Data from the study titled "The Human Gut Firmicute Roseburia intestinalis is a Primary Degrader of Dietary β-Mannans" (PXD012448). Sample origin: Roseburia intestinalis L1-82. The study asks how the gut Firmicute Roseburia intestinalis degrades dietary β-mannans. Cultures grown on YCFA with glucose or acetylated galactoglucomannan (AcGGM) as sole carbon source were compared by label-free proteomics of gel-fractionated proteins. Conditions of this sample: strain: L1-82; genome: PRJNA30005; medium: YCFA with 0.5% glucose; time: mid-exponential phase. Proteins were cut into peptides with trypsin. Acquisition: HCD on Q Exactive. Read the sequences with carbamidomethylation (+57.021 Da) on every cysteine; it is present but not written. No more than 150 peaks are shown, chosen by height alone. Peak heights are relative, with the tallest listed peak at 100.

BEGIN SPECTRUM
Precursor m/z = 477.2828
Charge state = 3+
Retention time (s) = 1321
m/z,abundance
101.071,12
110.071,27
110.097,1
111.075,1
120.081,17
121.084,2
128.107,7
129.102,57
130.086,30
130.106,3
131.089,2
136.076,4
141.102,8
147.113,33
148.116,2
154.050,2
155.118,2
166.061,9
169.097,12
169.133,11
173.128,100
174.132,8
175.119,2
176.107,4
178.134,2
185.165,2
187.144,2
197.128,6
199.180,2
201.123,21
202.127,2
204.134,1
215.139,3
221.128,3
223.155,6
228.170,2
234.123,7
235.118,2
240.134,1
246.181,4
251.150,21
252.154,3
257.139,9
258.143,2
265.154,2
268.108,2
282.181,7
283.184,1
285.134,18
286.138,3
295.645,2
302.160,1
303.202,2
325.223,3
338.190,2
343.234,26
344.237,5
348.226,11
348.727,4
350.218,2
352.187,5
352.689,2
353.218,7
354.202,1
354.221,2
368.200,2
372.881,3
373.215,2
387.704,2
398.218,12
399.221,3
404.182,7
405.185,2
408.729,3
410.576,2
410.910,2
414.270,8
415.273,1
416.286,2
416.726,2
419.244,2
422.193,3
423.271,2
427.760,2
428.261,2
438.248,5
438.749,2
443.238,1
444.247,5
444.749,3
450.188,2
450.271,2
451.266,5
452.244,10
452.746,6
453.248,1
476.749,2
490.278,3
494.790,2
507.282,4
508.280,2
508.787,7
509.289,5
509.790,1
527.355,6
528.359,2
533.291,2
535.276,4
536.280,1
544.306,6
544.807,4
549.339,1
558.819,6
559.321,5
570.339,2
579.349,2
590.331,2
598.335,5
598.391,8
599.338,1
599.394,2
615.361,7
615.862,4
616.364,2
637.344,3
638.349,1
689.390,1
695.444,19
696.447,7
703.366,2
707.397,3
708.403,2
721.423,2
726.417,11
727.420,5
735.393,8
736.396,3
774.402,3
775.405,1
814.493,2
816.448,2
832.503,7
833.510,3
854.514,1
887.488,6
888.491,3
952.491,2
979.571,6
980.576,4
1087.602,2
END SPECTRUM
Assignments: 147.113 [y1 +K]; 246.181 [y2 +V]; 343.234 [y3 +P]; 414.270 [y4 +A]; 527.355 [y5 +L]; 598.391 [y6 +A]; 695.444 [y7 +P]; 348.226 [y7++]; 832.503 [y8 +H]; 979.571 [y9 +F]; 558.819 [y10++ +H]; 372.881 [y10+++]; 615.361 [y11++ +L]; 410.576 [y11+++]; 201.123 [b2 +TV]; 451.266 [b4 +LH]; 598.335 [b5 +F]; 735.393 [b6 +H]; 368.200 [b6++]; 416.726 [b7++ +P]; 452.244 [b8++ +A]; 508.787 [b9++ +L]; 1087.602 [b10 +A]; 544.306 [b10++]; 129.102 [y1-H2O]; 130.086 [y1-NH3]; 228.170 [y2-H2O]; 325.223 [y3-H2O]; 443.238 [b8-H2O++]; 173.128 [a2]; 423.271 [a4]; 570.339 [a5]; 707.397 [a6]; 141.102 [int PA-CO]; 169.097 [int PA]; 169.133 [int PV-CO]; 197.128 [int PV]; 223.155 [int LH-CO]; 235.118 [int HP]; 251.150 [int LH]; 257.139 [int HF-CO]; 282.181 [int PAL]; 285.134 [int HF]; 350.218 [int VLH]; 353.218 [int PALA]; 398.218 [int LHF]; 422.193 [int HFH]; 450.271 [int PALAP]; 535.276 [int LHFH]; 549.339 [int PALAPV]; 110.071 [imm(H)]; 120.081 [imm(F)]; 111.075 [imm(H) isotope]; 121.084 [imm(F) isotope]; 130.106 [y1-H2O isotope]; 131.089 [y1-NH3 isotope]; 148.116 [y1 isotope]; 174.132 [a2 isotope]; 202.127 [b2 isotope]; 252.154 [int LH isotope]; 258.143 [int HF-CO isotope]; 283.184 [int PAL isotope]; 286.138 [int HF isotope]; 344.237 [y3 isotope]; 348.727 [y7++ isotope]; 354.221 [int PALA isotope]; 373.215 [y10+++ isotope]; 399.221 [int LHF isotope]; 410.910 [y11+++ isotope]; 415.273 [y4 isotope]; 452.746 [b8++ isotope]; 453.248 [b8++ 2nd isotope]; 509.289 [b9++ isotope]; 509.790 [b9++ 2nd isotope]; 528.359 [y5 isotope]; 536.280 [int LHFH isotope]; 544.807 [b10++ isotope]; 559.321 [y10++ isotope]; 599.338 [b5 isotope]; 599.394 [y6 isotope]; 615.862 [y11++ isotope]; 616.364 [y11++ 2nd isotope]; 696.447 [y7 isotope]; 708.403 [a6 isotope]; 736.396 [b6 isotope]; 833.510 [y8 isotope]; 980.576 [y9 isotope]
Ranking:
* TVLHFHPALAPVK | near certain
Mods: none
Formula: C69H108N18O15
Theoretical neutral mass: 1428.8242 Da
Precursor mass error: +1.7 ppm
Backbone bonds with an ion: 11 of 12
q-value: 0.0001
Measured neutral mass: 1428.827 Da
Residues whose order the peaks leave open: T1-V2